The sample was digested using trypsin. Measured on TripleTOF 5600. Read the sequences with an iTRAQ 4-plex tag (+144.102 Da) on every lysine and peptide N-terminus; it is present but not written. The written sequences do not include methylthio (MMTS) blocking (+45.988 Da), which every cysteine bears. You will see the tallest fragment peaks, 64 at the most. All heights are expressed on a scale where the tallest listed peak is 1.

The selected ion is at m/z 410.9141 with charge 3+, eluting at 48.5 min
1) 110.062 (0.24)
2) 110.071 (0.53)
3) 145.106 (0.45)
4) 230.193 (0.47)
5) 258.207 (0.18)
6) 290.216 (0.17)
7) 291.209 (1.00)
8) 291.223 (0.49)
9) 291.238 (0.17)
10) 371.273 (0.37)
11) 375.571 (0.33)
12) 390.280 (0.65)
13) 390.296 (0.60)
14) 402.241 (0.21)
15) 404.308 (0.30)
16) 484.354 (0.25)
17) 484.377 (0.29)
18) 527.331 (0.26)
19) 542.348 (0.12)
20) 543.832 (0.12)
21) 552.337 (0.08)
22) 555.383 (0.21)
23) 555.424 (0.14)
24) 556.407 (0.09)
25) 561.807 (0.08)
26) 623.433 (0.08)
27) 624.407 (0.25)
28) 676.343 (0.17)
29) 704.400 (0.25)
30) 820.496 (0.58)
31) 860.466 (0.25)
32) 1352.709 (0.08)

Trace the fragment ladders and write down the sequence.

The neutral mass calculated from the precursor m/z 410.9141 and charge 3+ is 1229.720 Da.

The y series goes from the C-terminus, and its starting value is water plus a proton (19.018):
y1 291.209: +272.191 = K(+144.10)
y2 390.280: +99.071 = V
y3 527.331: +137.051 = H
y4 676.343: +149.012 = C(+45.99)
y6 860.466: +184.123 = a gap, perhaps A + L/I
Gap from the last y ion to MH+: 370.26 = tentatively L/I + L/I, after taking off the terminal +144.10

Stepping through the b ions from the N-terminus, beginning from a proton (1.007):
b2 371.273: +370.266 = tentatively L/I + L/I, after taking off the terminal +144.10
b3 484.354: +113.081 = L/I
b4 555.383: +71.029 = A
b5 704.400: +149.017 = C(+45.99)
Whole peptide (MH+, less water) minus the last b ion: 508.32 = a gap, not read here

So far the sequence reads [gap 370.266]LACHVK, with masses in place of the unread parts. Read L as L or I.

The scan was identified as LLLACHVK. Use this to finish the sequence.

370.266 Da is (itraq4)-LL, whose residues add up to 370.270.
Its calculated mass is 1229.723 Da, and the precursor gives 1229.720.

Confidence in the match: 99%
Ion assignments:
y(1) 291.209
y(2) 390.280
y(3) 527.331
y(4) 676.343
y(6) 860.466
b(2) 371.273
b(3) 484.354
b(4) 555.383
b(5) 704.400
a(1) 230.193
Imm-H 110.071